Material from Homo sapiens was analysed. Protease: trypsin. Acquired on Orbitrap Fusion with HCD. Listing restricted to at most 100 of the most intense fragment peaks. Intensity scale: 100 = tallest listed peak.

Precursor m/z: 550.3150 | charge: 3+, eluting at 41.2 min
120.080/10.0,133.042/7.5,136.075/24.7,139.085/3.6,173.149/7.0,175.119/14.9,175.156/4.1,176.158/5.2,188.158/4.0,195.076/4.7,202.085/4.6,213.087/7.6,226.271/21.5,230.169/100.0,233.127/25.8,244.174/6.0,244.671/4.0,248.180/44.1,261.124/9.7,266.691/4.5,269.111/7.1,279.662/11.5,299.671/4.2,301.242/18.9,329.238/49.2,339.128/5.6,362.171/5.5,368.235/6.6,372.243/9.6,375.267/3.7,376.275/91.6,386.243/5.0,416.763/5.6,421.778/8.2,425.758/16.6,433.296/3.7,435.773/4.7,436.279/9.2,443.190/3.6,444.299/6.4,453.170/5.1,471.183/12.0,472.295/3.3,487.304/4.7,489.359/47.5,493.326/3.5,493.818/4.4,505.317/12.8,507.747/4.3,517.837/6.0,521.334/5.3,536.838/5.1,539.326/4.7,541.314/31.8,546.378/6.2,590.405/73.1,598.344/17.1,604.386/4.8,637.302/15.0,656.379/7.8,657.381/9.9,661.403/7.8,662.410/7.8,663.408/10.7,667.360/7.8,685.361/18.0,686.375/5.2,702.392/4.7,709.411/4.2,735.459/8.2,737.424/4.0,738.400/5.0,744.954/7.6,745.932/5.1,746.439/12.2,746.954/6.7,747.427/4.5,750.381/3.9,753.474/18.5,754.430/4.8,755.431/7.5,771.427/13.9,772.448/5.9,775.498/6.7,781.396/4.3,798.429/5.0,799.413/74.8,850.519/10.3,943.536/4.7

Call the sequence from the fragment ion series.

The precursor, m/z 550.3150 with charge state 3+, has neutral mass 1647.923 Da.

Reading from the C-terminal end, the y series starts at water plus a proton (19.018):
y1 376.275: +357.257 = K(+229.16)
y2 489.359: +113.084 = L/I
y3 590.405: +101.046 = T
y4 753.474: +163.069 = Y
y5 850.519: +97.045 = P
Gap from the last y ion to MH+: 798.41 = an unassigned stretch

b fragments, read from the N-terminus, starting with one proton (1.007):
b1 329.238: +328.231 = V with the terminal +229.16
b3 541.314: +212.076 = a gap (could be D + P, in either order)
b4 598.344: +57.030 = G
b5 685.361: +87.017 = S
b6 799.413: +114.052 = N

So far the sequence reads [TMT6plex]-V[212.076]GSNPYTLK[TMT6plex], with masses in place of the unread parts. I and L are not distinguished.

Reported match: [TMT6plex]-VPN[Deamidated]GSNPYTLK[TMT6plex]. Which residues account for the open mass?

The gap of 212.076 is PN[Deamidated], calculated 212.080.
Calculated mass 1647.924 Da; observed 1647.923 Da.

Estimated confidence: 0.95
Matched peaks: cleaved tag at 230.169, y1 at 376.275, b6 at 799.413, y3 at 590.405, b1 at 329.238, y2 at 489.359, b3 at 541.314, internal PY-CO at 233.127, immonium Y at 136.075, a1 at 301.242, y4 at 753.474, b5 at 685.361, b4 at 598.344, y5²⁺ at 425.758, internal PN[Deamidated]GSN at 471.183, y5 at 850.519, internal PY at 261.124, y4-H2O at 735.459, b5-H2O at 667.360, internal PN[Deamidated] at 213.087, y4-H2O²⁺ at 368.235, y5-H2O²⁺ at 416.763, internal PYT at 362.171, b6-H2O at 781.396